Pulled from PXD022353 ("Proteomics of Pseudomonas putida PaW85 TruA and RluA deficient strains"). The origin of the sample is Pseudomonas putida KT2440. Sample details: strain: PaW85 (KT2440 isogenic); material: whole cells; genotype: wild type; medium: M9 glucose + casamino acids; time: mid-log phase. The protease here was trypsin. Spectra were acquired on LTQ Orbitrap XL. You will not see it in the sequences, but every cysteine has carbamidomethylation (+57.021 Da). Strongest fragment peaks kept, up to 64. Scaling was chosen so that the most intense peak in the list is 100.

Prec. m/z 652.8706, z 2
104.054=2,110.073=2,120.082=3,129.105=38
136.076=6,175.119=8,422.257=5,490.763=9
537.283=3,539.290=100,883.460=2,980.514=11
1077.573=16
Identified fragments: 883.460 y7 | 980.514 y8 +P | 490.763 y8^2 | 1077.573 y9 +P | 539.290 y9^2 | 120.082 immonium F | 136.076 immonium Y
Match: VKPPYAVFLRD [90%]
Theoretical neutral mass: 1303.7289 Da
Error: -1.7 ppm
Intensity explained: 72%
Backbone bonds with an ion: 3 of 10
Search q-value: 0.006
Protein: Uncharacterized protein (PP_5737, A0A140FWU0)
Species: Pseudomonas putida
Neutral mass: 1303.727 Da